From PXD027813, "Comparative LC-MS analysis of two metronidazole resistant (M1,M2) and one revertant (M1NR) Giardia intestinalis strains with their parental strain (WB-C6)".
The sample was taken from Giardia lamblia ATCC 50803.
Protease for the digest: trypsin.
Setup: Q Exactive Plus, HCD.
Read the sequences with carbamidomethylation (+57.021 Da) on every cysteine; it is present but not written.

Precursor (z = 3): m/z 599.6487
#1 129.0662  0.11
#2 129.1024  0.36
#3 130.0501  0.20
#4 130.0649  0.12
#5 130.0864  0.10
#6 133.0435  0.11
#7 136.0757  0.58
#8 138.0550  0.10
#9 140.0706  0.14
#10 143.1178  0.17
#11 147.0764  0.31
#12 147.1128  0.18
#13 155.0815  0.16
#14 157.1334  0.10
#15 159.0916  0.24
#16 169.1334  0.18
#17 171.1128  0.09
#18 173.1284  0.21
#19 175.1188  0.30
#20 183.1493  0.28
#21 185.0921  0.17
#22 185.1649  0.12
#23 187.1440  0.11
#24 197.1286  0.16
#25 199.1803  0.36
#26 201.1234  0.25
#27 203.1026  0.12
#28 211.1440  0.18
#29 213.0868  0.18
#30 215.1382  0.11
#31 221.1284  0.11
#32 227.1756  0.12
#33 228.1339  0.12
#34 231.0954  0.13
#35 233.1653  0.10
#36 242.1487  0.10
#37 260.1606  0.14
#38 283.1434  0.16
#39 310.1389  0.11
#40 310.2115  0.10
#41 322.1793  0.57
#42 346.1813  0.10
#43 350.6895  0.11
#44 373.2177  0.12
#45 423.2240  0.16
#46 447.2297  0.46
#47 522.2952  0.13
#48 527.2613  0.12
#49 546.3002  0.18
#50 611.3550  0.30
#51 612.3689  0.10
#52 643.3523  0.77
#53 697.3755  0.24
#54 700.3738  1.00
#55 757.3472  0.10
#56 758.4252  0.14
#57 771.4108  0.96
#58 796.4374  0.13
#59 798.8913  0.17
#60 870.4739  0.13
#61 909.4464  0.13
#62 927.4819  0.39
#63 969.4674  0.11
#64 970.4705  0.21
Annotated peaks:
ion	m/z
y1	175.1188
y3	346.1813
y4	447.2297
y5	546.3002
y6	643.3523
y6++	322.1793
y7	700.3738
y7++	350.6895
y8	771.4108
y9	870.4739
b2	231.0954
b7	757.3472
b2-H2O	213.0868
b3-H2O	310.1389
b4-H2O	423.2240
b5-H2O	522.2952
b9-H2O	909.4464
a2	203.1026
AG internal	129.0662
LG-CO internal	143.1178
GP internal	155.0815
PV-CO internal	169.1334
LG internal	171.1128
VT-CO internal	173.1284
PI-CO internal	183.1493
PV internal	197.1286
VT internal	201.1234
PI internal	211.1440
GVA internal	228.1339
PIV internal	310.2115
PIVGC internal	527.2613
imm(C(cam))	133.0435
Assignment: ETPIVGCLGVAGPVTNGR (99%)
Modifications: only the fixed ones
Share of listed intensity explained: 57%
Bond coverage: 10 of 17
Protein's organism: Giardia intestinalis
Residues the ladder does not order: E1-T2, P3-C7, L8-G9, N16-G17